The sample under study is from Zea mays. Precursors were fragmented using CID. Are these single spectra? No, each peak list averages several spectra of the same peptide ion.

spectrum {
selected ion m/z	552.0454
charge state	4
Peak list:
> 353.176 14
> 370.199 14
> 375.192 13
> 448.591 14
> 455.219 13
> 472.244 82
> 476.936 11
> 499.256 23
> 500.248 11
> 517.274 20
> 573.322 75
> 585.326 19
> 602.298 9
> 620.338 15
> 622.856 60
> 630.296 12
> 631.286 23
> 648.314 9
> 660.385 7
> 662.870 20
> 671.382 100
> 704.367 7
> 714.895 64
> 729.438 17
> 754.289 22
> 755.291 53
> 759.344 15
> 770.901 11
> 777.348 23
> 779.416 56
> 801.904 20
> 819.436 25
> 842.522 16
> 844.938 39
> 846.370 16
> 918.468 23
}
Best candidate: QQIFMESPVGLRPHLPAER
Est. probability: 0.99
Lower-ranked matches: n/a
Elemental formula: C98H157N29O27S | Explained intensity: 84% | Order taken from the database: Q1-I3, G10-R12, P13-H14, A17-R19
Peak assignments: 353.176 -> b3-17, 370.199 -> b3, 375.192 -> y3, 455.219 -> y4-17, 472.244 -> y4, 476.936 -> y13^3, 499.256 -> b4-18, 500.248 -> b4-17, 517.274 -> b4, 573.322 -> y10^2, 585.326 -> y5, 622.856 -> y11^2, 630.296 -> b5-18, 631.286 -> b5-17, 648.314 -> b5, 662.870 -> y12-17^2, 671.382 -> y12^2, 704.367 -> y6-18, 714.895 -> y13^2, 759.344 -> b6-18, 770.901 -> y14-17^2, 777.348 -> b6, 779.416 -> y14^2, 801.904 -> b14-18^2, 819.436 -> y7, 844.938 -> y15^2, 846.370 -> b7-18, 918.468 -> y16^2